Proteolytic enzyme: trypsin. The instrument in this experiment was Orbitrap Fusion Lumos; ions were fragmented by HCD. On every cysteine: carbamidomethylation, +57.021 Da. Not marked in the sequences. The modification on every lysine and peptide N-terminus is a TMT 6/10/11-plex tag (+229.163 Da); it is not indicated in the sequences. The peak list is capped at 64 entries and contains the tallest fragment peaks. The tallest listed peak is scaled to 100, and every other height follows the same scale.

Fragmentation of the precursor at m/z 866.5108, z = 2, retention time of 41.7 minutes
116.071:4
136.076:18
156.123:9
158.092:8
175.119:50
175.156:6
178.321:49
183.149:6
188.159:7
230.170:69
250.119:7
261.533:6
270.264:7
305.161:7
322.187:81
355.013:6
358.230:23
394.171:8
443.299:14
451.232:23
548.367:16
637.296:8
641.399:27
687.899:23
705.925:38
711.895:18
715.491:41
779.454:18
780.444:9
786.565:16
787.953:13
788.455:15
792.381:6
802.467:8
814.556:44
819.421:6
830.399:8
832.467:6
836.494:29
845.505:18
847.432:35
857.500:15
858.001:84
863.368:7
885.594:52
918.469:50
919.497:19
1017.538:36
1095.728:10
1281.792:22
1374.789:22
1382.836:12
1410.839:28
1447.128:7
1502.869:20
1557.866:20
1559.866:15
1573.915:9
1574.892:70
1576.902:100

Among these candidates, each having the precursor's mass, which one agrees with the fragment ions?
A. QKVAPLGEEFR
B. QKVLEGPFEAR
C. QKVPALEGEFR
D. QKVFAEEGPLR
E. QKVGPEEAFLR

Pick A, QKVAPLGEEFR. b and y ions matched in the spectrum: 20 for A, 9 for B, 18 for C, 9 for D and 9 for E.

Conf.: secure, 99%
Ion assignments: 158.092 -> y1-NH3, 175.119 -> y1, 230.170 -> intact tag, 305.161 -> y2-NH3, 322.187 -> y2, 358.230 -> b1, 451.232 -> y3, 548.367 -> b6²⁺, 637.296 -> y5, 641.399 -> b8²⁺, 687.899 -> y10²⁺, 705.925 -> b9²⁺, 715.491 -> b2, 779.454 -> b10²⁺, 786.565 -> a3, 814.556 -> b3, 830.399 -> y7-NH3, 847.432 -> y7, 857.500 -> p-H2O²⁺, 858.001 -> p-NH3²⁺, 885.594 -> b4, 918.469 -> y8, 1017.538 -> y9, 1095.728 -> b6, 1281.792 -> b8, 1374.789 -> y10, 1382.836 -> a9, 1410.839 -> b9